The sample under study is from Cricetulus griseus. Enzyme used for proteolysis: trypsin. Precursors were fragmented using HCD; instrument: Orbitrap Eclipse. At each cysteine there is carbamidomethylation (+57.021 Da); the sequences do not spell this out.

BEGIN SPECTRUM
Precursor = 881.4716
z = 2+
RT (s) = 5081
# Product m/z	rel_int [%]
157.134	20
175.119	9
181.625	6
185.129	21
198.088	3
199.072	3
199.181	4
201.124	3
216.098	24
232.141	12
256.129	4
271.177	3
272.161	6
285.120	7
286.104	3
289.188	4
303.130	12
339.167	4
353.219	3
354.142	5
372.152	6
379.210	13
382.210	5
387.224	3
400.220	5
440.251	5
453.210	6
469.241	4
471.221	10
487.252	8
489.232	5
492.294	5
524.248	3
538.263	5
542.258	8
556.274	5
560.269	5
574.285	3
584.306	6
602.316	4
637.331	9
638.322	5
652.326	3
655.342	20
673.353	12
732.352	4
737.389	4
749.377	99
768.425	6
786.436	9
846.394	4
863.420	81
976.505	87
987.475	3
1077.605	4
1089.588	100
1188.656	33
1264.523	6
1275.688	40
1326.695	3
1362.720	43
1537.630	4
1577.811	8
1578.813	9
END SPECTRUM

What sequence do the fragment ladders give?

For the precursor at m/z 881.4716 in charge state 2+, the neutral mass is 1760.929 Da.

In the y series, reading runs from the C-terminus and begins at water plus a proton (19.018):
y1 175.119: +156.101 = R
y2 232.141: +57.022 = G
y3 379.210: +147.069 = F
y4 492.294: +113.084 = L/I
y5 652.326: +160.032 = C(+57.02)
y6 749.377: +97.051 = P
y7 863.420: +114.043 = N
y8 976.505: +113.085 = L/I
y9 1089.588: +113.083 = L/I
y10 1188.656: +99.068 = V
y11 1275.688: +87.032 = S
y12 1362.720: +87.032 = S
y14 1577.811: +215.091 = maybe N + T, or Q + S; order not shown
What remains between the final y ion and the whole peptide (MH+)? 184.12 = maybe A + L/I; order not shown

b ladder as read from the N-terminus, with a proton (1.007) as the base:
b2 185.129: +184.122 = maybe A + L/I; order not shown
b3 272.161: +87.032 = S
b4 400.220: +128.059 = Q
b5 487.252: +87.032 = S
b6 574.285: +87.033 = S
b7 673.353: +99.068 = V
b8 786.436: +113.083 = L/I

So far the sequence reads (184.122 Da)SQSSVLLNPCLFGR, with masses in place of the unread parts. Mass does not tell L from I, so L stands for either.

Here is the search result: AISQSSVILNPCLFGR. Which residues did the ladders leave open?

AI weighs 184.121, for the gap of 184.122.
The whole peptide comes to 1760.924 Da, against 1760.929 measured.

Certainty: 99%
What each peak is:
157.134	a2
175.119	y1
185.129	b2
198.088	int(SQ-H2O)
201.124	int(IS)
216.098	int(SQ)
232.141	y2
272.161	b3
285.120	int(SQS-H2O)
303.130	int(SQS)
379.210	y3
382.210	b4-H2O
387.224	int(SSVI)
400.220	b4
469.241	b5-H2O
487.252	b5
492.294	y4
556.274	b6-H2O
574.285	b6
652.326	y5
655.342	b7-H2O
673.353	b7
732.352	y6-NH3
749.377	y6
768.425	b8-H2O
786.436	b8
846.394	y7-NH3
863.420	y7
976.505	y8
1089.588	y9
1188.656	y10
1275.688	y11
1362.720	y12
1577.811	y14
1578.813	y14 M+1